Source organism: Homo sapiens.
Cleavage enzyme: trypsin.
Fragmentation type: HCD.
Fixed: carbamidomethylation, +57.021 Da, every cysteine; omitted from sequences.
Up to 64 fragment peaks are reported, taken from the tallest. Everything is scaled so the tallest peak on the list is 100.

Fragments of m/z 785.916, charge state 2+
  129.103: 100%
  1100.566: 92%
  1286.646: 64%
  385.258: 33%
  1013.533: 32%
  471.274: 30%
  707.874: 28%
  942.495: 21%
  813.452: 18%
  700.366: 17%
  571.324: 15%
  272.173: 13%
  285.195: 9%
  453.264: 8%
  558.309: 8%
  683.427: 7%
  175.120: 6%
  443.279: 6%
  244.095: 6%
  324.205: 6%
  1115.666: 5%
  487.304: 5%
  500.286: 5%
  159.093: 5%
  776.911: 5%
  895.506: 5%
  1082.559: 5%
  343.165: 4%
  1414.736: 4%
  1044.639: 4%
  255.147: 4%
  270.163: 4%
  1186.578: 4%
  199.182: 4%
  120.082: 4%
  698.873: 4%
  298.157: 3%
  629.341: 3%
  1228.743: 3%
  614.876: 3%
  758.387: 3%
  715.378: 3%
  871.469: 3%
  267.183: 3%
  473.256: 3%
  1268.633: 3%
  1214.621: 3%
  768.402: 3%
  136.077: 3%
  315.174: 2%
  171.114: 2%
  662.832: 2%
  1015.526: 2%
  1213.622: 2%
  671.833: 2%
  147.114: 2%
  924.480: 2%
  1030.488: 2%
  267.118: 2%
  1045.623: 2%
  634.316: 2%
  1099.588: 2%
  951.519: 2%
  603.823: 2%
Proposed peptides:
  GVKWSAELEADLPR [90%]
Elemental formula: C70H111N19O22
Theoretical neutral mass: 1569.8151 Da
Share of listed intensity explained: 84%
Protein's organism: Homo sapiens
Order not shown by the fragments: G1-V2
Labelled peaks:
a2+ 129.10
imm. W 159.09
y1+ 175.12
y2-NH3+ 255.15
b3-H2O+ 267.18
y2+ 272.17
b3+ 285.20
y3+ 385.26
a4+ 443.28
b4-H2O+ 453.26
b4+ 471.27
internal KWSA 473.26
y4+ 500.29
b5+ 558.31
y5+ 571.32
b6+ 629.34
y6+ 700.37
y12++ 707.87
b7+ 758.39
precursor-H2O++ 776.91
y7+ 813.45
b8+ 871.47
y8-H2O+ 924.48
y8+ 942.50
y9+ 1013.53
y10-H2O+ 1082.56
y10+ 1100.57
b11+ 1186.58
y11-H2O+ 1268.63
y11+ 1286.65
y12+ 1414.74